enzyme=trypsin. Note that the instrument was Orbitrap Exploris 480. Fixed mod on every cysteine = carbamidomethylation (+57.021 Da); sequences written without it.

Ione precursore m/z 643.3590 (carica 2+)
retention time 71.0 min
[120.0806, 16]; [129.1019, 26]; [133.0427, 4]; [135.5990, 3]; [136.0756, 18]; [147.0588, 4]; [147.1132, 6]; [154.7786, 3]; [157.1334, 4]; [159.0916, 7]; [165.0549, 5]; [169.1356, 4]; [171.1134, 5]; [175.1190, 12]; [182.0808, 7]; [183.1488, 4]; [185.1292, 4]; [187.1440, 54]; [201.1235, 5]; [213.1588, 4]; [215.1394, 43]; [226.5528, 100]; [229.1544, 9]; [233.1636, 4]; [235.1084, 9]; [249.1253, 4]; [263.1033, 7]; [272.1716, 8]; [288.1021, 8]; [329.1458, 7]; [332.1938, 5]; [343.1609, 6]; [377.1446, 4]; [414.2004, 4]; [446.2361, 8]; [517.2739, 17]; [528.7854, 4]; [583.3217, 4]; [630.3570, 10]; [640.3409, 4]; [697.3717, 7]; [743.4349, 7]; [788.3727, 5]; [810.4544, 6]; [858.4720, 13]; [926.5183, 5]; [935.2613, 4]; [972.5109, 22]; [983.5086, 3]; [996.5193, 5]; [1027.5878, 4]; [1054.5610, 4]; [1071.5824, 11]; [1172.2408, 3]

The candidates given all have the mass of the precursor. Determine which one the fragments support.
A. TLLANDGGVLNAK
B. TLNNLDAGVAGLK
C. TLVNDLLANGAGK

C, that is, TLVNDLLANGAGK.

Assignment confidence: near certain, 99%
Peaks accounted for: y1-H2O = 129.1019; y1 = 147.1132; a2 = 187.1440; b2 = 215.1394; internal-VND = 329.1458; y4 = 332.1938; internal-NDL = 343.1609; y5 = 446.2361; y6 = 517.2739; y7 = 630.3570; y8 = 743.4349; y9 = 858.4720; y10 = 972.5109; y11-NH3 = 1054.5610; y11 = 1071.5824